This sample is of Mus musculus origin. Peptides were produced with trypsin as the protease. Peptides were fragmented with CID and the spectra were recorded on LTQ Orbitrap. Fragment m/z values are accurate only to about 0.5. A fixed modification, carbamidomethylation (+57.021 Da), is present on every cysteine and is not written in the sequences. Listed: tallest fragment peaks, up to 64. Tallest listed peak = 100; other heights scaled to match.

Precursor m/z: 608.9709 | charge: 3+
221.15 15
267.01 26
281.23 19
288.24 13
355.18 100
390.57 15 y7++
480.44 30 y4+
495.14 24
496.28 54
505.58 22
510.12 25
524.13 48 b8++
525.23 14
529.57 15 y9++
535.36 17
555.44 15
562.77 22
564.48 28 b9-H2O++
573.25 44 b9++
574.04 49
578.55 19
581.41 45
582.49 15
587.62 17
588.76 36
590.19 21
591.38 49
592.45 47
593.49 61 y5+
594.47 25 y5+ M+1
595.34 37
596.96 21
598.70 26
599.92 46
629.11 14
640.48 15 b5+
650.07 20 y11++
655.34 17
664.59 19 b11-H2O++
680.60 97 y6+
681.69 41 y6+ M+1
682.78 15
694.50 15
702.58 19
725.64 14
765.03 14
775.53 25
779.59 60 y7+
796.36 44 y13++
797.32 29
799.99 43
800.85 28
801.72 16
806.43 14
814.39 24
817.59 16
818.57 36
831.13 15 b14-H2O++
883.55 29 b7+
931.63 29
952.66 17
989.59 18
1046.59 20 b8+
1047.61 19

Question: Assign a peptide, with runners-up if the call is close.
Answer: SFEYIQDYVSIYGLK (99%)

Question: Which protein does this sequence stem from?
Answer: WASH complex subunit 5 (Washc5, Q8C2E7), residues 754 to 768.

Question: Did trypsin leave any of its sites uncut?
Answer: No site was missed.